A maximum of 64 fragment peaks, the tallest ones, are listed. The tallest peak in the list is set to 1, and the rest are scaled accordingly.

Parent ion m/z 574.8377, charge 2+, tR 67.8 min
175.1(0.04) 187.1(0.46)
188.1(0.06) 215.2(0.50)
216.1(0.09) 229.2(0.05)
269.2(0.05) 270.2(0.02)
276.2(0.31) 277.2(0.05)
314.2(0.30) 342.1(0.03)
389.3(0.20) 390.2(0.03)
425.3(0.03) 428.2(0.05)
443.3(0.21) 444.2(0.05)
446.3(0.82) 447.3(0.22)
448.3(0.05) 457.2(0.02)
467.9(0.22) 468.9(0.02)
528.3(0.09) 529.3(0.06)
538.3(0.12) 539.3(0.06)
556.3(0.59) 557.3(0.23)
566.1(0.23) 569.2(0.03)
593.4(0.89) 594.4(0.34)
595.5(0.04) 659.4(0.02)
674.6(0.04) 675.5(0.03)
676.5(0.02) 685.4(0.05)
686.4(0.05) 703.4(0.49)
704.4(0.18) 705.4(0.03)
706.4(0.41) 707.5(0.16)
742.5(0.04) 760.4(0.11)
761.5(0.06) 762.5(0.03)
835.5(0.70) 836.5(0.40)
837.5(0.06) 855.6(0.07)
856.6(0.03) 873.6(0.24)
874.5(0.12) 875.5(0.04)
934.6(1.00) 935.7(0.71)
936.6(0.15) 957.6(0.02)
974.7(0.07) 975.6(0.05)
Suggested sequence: TLVELFGLTR
Probability: 99%
Modifications: none; Elemental formula: C53H89N13O15; Calculated monoisotopic mass: 1147.6601 Da; Error: +0.6 ppm; Explained intensity: 91%; Bond coverage: 8 of 9; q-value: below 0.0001; Protein match: DNA-directed RNA polymerase subunit alpha (rpoA, U1ETJ2); Location: 214-223
Ions assigned:
y(1)	175.1
y(2)	276.2
y(3)	389.3
y(4)	446.3
y(5)	593.4
y(6)	706.4
y(7)	835.5
y(8)	934.6
y(8)^2+	467.9
b(2)	215.2
b(3)	314.2
b(4)	443.3
b(5)	556.3
b(6)	703.4
b(7)	760.4
b(8)	873.6
b(9)	974.7
b(4)-H2O	425.3
b(5)-H2O	538.3
b(6)-H2O	685.4
b(7)-H2O	742.5
b(8)-H2O	855.6
a(2)	187.1
a(5)	528.3
precursor-H2O^2+	566.1
y(3) isotope	390.2
b(4) isotope	444.2
y(4) isotope	447.3
b(5)-H2O isotope	539.3
b(5) isotope	557.3
y(5) isotope	594.4
b(6) isotope	704.4
y(6) isotope	707.5
b(7) isotope	761.5
y(7) isotope	836.5
b(8)-H2O isotope	856.6
b(8) isotope	874.5
y(8) isotope	935.7
b(9) isotope	975.6

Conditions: Taxonomy: Cutibacterium granulosum DSM 20700. The proteins underwent trypsin digestion. Instrument: Orbitrap Fusion Lumos; fragmentation: CID. Low-resolution MS/MS; allow 0.5 m/z on fragment masses.